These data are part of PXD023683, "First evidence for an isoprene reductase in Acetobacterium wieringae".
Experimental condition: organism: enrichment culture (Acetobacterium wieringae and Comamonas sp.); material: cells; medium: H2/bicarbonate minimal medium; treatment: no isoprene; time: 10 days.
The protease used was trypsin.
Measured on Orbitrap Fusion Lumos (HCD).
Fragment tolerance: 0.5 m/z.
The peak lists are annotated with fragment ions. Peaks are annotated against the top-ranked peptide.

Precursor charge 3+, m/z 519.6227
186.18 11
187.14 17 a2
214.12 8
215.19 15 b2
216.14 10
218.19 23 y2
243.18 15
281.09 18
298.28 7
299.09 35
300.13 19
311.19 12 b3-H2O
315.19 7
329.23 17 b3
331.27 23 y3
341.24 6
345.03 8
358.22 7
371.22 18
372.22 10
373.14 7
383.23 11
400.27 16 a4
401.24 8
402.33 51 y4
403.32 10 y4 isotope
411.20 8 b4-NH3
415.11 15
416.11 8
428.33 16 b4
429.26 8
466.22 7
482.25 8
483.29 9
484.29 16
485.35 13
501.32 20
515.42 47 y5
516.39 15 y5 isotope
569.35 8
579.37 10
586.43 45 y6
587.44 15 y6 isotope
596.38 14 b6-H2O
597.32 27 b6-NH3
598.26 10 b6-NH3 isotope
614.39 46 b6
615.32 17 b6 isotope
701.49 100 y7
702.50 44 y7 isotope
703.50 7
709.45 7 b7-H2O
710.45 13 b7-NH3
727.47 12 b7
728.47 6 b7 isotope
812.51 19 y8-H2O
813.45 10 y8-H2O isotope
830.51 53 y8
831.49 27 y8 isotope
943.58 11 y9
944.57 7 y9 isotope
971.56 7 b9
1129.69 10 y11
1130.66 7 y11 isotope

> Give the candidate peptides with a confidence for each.
ITNVGELEDALALAK [firm]

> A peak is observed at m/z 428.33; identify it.
The ion at m/z 428.33 is b4, corresponding to the first 4 residues (ITNV), charge 1+.